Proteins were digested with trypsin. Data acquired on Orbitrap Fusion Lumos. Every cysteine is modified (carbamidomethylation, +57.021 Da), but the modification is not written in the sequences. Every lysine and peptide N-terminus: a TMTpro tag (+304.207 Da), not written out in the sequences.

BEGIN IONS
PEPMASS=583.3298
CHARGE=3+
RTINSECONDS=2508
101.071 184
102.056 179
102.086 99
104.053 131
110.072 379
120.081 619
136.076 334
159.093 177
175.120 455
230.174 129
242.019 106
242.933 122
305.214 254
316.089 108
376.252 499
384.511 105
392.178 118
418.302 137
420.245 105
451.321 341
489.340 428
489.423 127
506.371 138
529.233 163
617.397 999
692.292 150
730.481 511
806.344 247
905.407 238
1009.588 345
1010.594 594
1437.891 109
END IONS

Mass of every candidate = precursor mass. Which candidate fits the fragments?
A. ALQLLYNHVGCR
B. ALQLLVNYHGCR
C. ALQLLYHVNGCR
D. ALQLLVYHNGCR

Best fit: B
Totals of matched b and y ions: 7 for A, 10 for B, 7 for C and 8 for D.

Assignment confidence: 0.99
Annotation:
617.397: b3
730.481: b4
376.252: b1
175.120: y1
489.340: b2
110.072: Imm-H
136.076: Imm-Y
305.214: cleaved tag
806.344: y6
905.407: y7
101.071: Imm-Q
529.233: y4
692.292: y5
392.178: y3